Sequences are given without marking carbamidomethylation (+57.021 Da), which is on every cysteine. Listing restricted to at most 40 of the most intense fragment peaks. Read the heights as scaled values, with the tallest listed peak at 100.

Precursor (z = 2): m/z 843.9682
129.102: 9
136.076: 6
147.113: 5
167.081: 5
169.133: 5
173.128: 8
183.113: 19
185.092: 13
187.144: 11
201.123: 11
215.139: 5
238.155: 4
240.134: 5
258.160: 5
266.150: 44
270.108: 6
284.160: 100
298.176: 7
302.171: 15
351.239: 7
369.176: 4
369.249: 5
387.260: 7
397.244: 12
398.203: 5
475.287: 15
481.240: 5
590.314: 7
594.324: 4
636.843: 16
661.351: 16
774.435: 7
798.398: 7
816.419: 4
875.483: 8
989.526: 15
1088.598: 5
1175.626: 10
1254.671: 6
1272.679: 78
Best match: VTTLPSVNTIADGTAVK
Confidence: confident
Modifications: none | Bonds covered: 12 of 16 | Order taken from the database: V1-T2, G13-V16
Peak assignments: [(147.113, "y1"), (475.287, "y5"), (590.314, "y6"), (661.351, "y7"), (774.435, "y8"), (875.483, "y9"), (989.526, "y10"), (1088.598, "y11"), (1175.626, "y12"), (1272.679, "y13"), (636.843, "y13++"), (201.123, "b2"), (302.171, "b3"), (129.102, "y1-H2O"), (1254.671, "y13-H2O"), (183.113, "b2-H2O"), (284.160, "b3-H2O"), (397.244, "b4-H2O"), (173.128, "a2"), (167.081, "internal PS-H2O"), (185.092, "internal PS"), (187.144, "internal TL-CO"), (215.139, "internal TL"), (298.176, "internal LPS"), (398.203, "internal PSVN")]

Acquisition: Source species: Roseburia intestinalis L1-82. Sample conditions: strain: L1-82; genome: PRJNA30005; medium: YCFA with 0.5% glucose; time: mid-exponential phase. Protease: trypsin. Acquisition: HCD on Q Exactive.